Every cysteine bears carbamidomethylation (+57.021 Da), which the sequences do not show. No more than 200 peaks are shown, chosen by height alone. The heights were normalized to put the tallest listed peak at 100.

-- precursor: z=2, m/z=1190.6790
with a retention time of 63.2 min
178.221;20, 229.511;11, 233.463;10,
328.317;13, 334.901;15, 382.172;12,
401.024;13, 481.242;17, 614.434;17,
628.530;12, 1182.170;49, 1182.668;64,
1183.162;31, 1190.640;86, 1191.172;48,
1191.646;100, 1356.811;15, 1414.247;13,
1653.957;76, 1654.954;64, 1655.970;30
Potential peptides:
1. QVGNVTKPTVIISQEGDKVVIR | 60%
Measured neutral mass: 2379.343 Da
Peak identities: b4-NH3 at 382.172; b5-NH3 at 481.242; y5 at 614.434; precursor-NH3^2 at 1182.170; precursor-NH3^2 iso1 at 1182.668; precursor-NH3^2 iso2 at 1183.162; y12 at 1356.811; y15 at 1653.957; y15 iso1 at 1654.954; y15 iso2 at 1655.970

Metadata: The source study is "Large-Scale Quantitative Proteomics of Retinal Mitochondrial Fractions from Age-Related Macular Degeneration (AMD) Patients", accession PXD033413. Taxon: Homo sapiens. Proteins were subjected to digestion with trypsin. Recorded on Orbitrap Fusion Lumos.